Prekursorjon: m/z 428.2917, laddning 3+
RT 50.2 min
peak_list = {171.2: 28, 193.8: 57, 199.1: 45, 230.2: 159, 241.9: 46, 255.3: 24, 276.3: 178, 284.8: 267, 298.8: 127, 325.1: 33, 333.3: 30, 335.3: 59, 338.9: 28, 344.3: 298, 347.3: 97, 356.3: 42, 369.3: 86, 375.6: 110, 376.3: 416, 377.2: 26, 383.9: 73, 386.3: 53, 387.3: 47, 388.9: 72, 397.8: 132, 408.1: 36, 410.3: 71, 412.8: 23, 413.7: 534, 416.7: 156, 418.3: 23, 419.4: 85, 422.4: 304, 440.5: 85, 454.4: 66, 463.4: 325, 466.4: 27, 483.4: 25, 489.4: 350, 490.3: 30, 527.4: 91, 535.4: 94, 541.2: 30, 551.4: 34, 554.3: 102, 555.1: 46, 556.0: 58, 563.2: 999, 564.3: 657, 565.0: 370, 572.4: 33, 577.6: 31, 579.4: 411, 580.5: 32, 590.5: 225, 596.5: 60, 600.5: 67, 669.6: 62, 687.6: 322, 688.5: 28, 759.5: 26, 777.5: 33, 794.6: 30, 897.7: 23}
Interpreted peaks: 298.8: b3^2; 344.3: y4^2; 347.3: b4^2; 376.3: y1; 377.2: y1 isotope; 386.3: b1; 397.8: b5^2; 422.4: p-H2O^3; 440.5: y6-H2O^2; 454.4: b6^2; 483.4: b2; 489.4: y2; 490.3: y2 isotope; 572.4: y3-H2O; 579.4: b3-NH3; 580.5: b3-NH3 isotope; 590.5: y3; 596.5: b3; 687.6: y4; 688.5: y4 isotope; 794.6: b5; 897.7: y6
Top hit: [TMT6plex]-RPIPTIK[TMT6plex]
Conf.: 99%
PTMs: a TMT 6/10/11-plex tag on the N-terminus and a TMT 6/10/11-plex tag on K7; Elemental formula: C54[13C]8H109N13[15N]2O13; Calculated monoisotopic mass: 1281.8538 Da; Intensity explained: 37%; Bond coverage: 6 of 6; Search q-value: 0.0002; Protein: Dihydropyrimidine dehydrogenase [NADP(+)] (DPYD, Q12882); Residues: 916-922; Species: Homo sapiens; Precursor neutral mass: 1281.853 Da; Order not fixed by the main ion series: none

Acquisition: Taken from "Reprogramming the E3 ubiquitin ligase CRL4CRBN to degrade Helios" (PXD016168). The sample was obtained from Homo sapiens. Experimental condition: run type: fraction series; strain: Jurkat; material: cells; health: T-cell acute lymphoblastic leukemia cell line; time: 4 hours; tmt channels: vehicle (DMSO) x3, ALV1 1 µM, ALV2 1 µM; fraction: 18. Proteolysis: trypsin. Acquisition: CID on Orbitrap Fusion Lumos. Fragment masses are of low resolution, good to about 0.5 m/z.